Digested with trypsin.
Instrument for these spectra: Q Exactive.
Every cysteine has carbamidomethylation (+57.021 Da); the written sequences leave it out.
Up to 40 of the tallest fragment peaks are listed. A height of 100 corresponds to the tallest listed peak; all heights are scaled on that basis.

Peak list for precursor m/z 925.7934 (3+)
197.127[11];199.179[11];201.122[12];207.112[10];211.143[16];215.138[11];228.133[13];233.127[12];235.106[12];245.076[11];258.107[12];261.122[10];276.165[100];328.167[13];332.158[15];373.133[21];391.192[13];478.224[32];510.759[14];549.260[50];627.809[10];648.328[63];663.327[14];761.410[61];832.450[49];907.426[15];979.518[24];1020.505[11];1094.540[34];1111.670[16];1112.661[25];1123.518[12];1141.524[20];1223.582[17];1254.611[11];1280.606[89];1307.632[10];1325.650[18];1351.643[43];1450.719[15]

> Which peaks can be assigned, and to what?
y2 +TR at 276.17 | y3 +D at 391.19 | y4 +S at 478.22 | y5 +A at 549.26 | y6 +V at 648.33 | y7 +I at 761.41 | y8 +A at 832.45 | y9 +F at 979.52 | y10 +D at 1094.54 | y11 +E at 1223.58 | y12 +G at 1280.61 | y13 +A at 1351.64 | y14 +V at 1450.72 | b2 +FS at 235.11 | b3 +P at 332.16 | b11 at 1141.52 | b12 +L at 1254.61 | b13 +A at 1325.65 | b11-H2O at 1123.52 | b13-H2O at 1307.63 | a2 at 207.11 | TV internal at 201.12 | VAG internal at 228.13 | PY-CO internal at 233.13 | ED internal at 245.08 | AGE internal at 258.11 | PY internal at 261.12 | AGED internal at 373.13

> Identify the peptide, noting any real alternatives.
FSPYAFNGGTVLAVAGEDFAIVASDTR (confident)